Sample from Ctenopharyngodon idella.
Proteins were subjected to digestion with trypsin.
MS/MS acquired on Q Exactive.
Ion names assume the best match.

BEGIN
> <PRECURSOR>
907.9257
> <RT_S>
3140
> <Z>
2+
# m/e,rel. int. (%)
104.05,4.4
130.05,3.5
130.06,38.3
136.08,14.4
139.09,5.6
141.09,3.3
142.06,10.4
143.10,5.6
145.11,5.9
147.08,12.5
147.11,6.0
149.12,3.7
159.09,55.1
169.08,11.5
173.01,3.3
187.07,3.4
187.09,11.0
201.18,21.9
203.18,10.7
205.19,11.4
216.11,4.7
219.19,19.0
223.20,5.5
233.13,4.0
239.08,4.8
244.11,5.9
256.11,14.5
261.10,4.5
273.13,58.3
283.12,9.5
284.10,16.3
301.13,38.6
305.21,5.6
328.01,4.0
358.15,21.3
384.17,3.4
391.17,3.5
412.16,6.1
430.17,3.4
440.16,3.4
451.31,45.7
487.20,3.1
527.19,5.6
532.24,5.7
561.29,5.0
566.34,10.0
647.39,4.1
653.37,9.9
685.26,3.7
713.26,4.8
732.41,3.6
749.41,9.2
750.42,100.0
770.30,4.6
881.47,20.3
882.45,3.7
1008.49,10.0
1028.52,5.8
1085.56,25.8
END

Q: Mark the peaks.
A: 104.05 is immonium M, 159.09 is immonium W, 187.07 is int GE, 216.11 is int WG-CO, 244.11 is int WG, 273.13 is a2, 283.12 is b2-H2O, 284.10 is b2-NH3, 301.13 is b2, 358.15 is b3, 391.17 is int WGF, 430.17 is int WGEG, 451.31 is y1, 487.20 is b4, 527.19 is b5-NH3, 566.34 is y2, 653.37 is y3, 713.26 is b6-NH3, 732.41 is y4-H2O, 750.42 is y4, 770.30 is b7-NH3, 881.47 is y5, 1028.52 is y6, 1085.56 is y7

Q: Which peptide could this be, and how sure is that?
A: NWGEGWGFMPSDK[+304.2054]
Reliability: confident
Other candidates: none

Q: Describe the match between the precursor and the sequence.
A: Compared with the calculated m/z (907.9273), the error amounts to -1.8 ppm.